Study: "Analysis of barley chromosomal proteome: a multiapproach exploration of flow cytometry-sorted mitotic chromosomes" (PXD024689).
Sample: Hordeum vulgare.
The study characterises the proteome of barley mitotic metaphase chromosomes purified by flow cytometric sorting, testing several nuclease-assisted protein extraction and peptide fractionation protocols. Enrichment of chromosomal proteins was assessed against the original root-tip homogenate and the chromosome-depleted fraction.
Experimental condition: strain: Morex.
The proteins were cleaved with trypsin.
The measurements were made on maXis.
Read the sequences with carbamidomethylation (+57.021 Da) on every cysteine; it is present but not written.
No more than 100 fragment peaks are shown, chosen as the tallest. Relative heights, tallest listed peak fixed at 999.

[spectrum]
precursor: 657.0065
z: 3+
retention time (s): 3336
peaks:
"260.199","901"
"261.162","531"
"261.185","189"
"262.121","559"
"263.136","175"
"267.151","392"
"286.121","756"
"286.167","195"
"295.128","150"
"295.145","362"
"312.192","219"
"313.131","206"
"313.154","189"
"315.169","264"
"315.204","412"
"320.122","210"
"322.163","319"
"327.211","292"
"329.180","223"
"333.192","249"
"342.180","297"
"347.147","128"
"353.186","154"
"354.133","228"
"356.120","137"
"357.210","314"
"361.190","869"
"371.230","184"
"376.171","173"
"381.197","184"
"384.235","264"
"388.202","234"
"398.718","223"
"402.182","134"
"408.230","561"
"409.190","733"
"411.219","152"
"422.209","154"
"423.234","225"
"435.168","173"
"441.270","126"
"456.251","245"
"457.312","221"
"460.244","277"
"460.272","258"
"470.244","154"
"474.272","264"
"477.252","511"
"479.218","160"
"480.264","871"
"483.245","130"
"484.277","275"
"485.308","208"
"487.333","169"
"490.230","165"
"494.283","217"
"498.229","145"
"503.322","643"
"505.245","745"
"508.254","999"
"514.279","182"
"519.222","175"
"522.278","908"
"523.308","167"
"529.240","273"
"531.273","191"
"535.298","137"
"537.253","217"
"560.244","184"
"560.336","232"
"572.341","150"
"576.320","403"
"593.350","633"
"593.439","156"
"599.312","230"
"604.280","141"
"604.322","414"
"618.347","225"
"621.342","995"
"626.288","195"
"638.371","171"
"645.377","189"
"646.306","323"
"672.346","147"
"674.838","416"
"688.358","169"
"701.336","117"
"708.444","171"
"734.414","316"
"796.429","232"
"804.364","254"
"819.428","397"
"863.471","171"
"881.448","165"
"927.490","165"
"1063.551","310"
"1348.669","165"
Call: IFFNVPGMPFSNDKDLK (99%)
Mods: none | Elemental formula: C92H137N21O25S | Bonds covered: 9 of 16 | Taxon: Hordeum vulgare | Order not shown by the fragments: I1-F2, P6-M8, P9-F10, S11-N12, K14-D15, L16-K17
Peak labels: 260.199: y2 | 261.162: b2 | 361.190: internal-FNV | 376.171: internal-MPF | 408.230: b3 | 409.190: internal-FFN | 485.308: y4-H2O | 494.283: a4 | 503.322: y4 | 505.245: b4-NH3 | 522.278: b4 | 593.350: a5 | 604.322: b5-NH3 | 618.347: y5 | 621.342: b5 | 674.838: y12^2 | 819.428: y7 | 1063.551: y9 | 1348.669: y12